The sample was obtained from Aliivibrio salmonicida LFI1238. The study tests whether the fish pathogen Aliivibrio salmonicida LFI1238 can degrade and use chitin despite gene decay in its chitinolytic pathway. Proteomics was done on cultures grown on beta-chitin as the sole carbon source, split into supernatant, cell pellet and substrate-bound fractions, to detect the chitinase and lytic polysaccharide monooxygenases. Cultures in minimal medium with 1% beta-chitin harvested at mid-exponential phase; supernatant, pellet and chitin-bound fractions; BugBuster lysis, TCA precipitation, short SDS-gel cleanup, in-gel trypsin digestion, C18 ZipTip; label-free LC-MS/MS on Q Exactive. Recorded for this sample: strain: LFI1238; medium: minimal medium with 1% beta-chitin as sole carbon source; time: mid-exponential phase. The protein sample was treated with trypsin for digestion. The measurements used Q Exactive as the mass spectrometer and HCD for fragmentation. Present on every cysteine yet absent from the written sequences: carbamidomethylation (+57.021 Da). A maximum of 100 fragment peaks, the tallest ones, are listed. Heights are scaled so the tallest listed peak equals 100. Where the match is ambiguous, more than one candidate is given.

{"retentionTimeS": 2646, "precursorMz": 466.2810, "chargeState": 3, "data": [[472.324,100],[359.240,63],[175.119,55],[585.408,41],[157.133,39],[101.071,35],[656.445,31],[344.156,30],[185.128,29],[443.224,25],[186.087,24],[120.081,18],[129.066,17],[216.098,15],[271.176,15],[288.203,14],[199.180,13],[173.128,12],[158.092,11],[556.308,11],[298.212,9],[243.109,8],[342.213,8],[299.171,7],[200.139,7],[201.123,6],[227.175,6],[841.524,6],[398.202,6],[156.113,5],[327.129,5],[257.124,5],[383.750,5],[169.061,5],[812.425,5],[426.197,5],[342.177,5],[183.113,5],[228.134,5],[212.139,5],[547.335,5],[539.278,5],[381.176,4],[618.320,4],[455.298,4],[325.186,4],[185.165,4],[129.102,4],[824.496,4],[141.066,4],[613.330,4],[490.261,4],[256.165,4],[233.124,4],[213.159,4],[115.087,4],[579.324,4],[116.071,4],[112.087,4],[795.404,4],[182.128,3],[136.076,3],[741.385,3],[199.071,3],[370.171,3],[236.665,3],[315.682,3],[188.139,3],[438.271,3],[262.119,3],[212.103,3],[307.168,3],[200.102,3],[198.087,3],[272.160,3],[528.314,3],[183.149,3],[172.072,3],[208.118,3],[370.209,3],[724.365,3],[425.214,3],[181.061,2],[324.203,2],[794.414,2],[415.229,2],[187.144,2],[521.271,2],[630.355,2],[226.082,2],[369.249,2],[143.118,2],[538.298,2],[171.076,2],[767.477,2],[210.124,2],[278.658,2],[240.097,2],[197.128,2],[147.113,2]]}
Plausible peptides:
1. TNQVLGQALLALR 99%
Chemical formula: C61H109N19O18
Mass error: +1.0 ppm
Matched intensity: 78%
Bond coverage: 11 of 12
Source protein: Tryptophan synthase beta chain (trpB, B6EJA3)
Location: 87-99
Organism: Aliivibrio salmonicida
Neutral mass: 1395.821 Da
Annotation: 101.071 = imm. Q | 112.087 = imm. R-NH3 | 157.133 = internal AL-CO | 158.092 = y1-NH3 | 175.119 = y1 | 185.128 = internal AL | 185.165 = internal VL-CO | 186.087 = internal GQ | 198.087 = b2-H2O | 199.071 = b2-NH3 | 199.180 = internal LL-CO | 200.102 = internal QA | 200.139 = internal QV-CO | 213.159 = internal VL | 216.098 = b2 | 227.175 = internal LL | 228.134 = internal QV | 236.665 = y4^2+ | 243.109 = internal NQ | 257.124 = internal GQA | 271.176 = y2-NH3 | 288.203 = y2 | 298.212 = internal ALL | 299.171 = internal LGQ | 327.129 = b3-NH3 | 342.177 = internal NQV | 342.213 = y3-NH3 | 344.156 = b3 | 359.240 = y3 | 369.249 = internal ALLA | 370.209 = internal LGQA | 415.229 = a4 | 425.214 = b4-H2O | 426.197 = b4-NH3 | 443.224 = b4 | 455.298 = y4-NH3 | 472.324 = y4 | 528.314 = a5 | 538.298 = b5-H2O | 539.278 = b5-NH3 | 556.308 = b5 | 585.408 = y5 | 613.330 = b6 | 656.445 = y6 | 724.365 = b7-NH3 | 741.385 = b7 | 767.477 = y7-NH3 | 794.414 = b8-H2O | 795.404 = b8-NH3 | 812.425 = b8 | 824.496 = y8-NH3 | 841.524 = y8